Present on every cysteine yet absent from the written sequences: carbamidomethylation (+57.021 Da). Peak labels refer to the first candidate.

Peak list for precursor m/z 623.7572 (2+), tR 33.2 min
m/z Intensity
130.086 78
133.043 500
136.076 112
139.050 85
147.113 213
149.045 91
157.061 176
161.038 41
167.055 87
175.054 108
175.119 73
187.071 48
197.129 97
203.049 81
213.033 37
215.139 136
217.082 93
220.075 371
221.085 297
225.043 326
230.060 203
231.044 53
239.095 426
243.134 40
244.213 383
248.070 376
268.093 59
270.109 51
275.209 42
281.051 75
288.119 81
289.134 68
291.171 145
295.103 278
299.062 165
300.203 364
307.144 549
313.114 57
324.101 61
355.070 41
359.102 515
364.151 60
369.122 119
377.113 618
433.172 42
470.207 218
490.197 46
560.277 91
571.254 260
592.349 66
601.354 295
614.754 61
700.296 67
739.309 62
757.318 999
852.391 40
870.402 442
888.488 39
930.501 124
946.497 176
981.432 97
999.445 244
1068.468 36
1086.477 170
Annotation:
| m/z | ion |
|---|---|
| 130.09 | y1-NH3 |
| 133.04 | a1 |
| 136.08 | imm. Y |
| 147.11 | y1 |
| 187.07 | int. GE |
| 215.14 | int. EI-CO |
| 217.08 | int. SE |
| 220.08 | a2 |
| 230.06 | b2-H2O |
| 243.13 | int. EI |
| 248.07 | b2 |
| 270.11 | int. GET-H2O |
| 288.12 | int. GET |
| 289.13 | y2-H2O |
| 307.14 | y2 |
| 324.10 | int. YC |
| 359.10 | b3-H2O |
| 377.11 | b3 |
| 470.21 | y3 |
| 490.20 | b4 |
| 571.25 | y4 |
| 614.75 | prec-H2O 2+ |
| 700.30 | y5 |
| 739.31 | y6-H2O |
| 757.32 | y6 |
| 852.39 | y7-H2O |
| 870.40 | y7 |
| 981.43 | y8-H2O |
| 999.45 | y8 |
| 1068.47 | y9-H2O |
| 1086.48 | y9 |
Putative peptide: CSEIGETYCK - very strong, 99%
Error: -0.6 ppm
Explained intensity: 60%
Bond coverage: 9 of 9
Precursor neutral mass: 1245.500 Da
Residues the ladder does not order: none

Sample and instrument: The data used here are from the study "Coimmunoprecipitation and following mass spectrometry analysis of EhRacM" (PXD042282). In terms of species, the sample is from Entamoeba histolytica HM-1:IMSS. The protein sample was treated with trypsin for digestion. For these measurements the instrument was Orbitrap Fusion Lumos.